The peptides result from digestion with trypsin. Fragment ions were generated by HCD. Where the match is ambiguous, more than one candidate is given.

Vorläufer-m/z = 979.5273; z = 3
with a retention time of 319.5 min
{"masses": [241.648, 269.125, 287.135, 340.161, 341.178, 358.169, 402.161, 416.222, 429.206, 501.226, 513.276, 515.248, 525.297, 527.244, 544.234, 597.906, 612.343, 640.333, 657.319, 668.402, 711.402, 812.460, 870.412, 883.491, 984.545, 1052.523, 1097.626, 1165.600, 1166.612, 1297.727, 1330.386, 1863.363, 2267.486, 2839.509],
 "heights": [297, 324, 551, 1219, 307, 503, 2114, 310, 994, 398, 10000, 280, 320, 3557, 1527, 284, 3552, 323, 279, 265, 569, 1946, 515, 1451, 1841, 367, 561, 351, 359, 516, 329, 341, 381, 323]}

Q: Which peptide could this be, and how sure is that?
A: (carb)-VGSAADIPINISETDLSLLTATVVPPSGR
Estimated confidence: 0.99
Alternatives: none in contention

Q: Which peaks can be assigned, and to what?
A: 416.222 (y4), 513.276 (y5), 612.343 (y6), 711.402 (y7), 812.460 (y8), 883.491 (y9), 984.545 (y10), 1097.626 (y11), 1297.727 (y13), 287.135 (b3), 358.169 (b4), 429.206 (b5), 544.234 (b6), 657.319 (b7), 269.125 (b3-18), 340.161 (b4-18), 525.297 (int(PINIS))

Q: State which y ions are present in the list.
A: y4, y5, y6, y7, y8, y9, y10, y11 and y13.

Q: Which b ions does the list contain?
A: b3, b4, b5, b6 and b7.

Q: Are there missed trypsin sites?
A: It has none.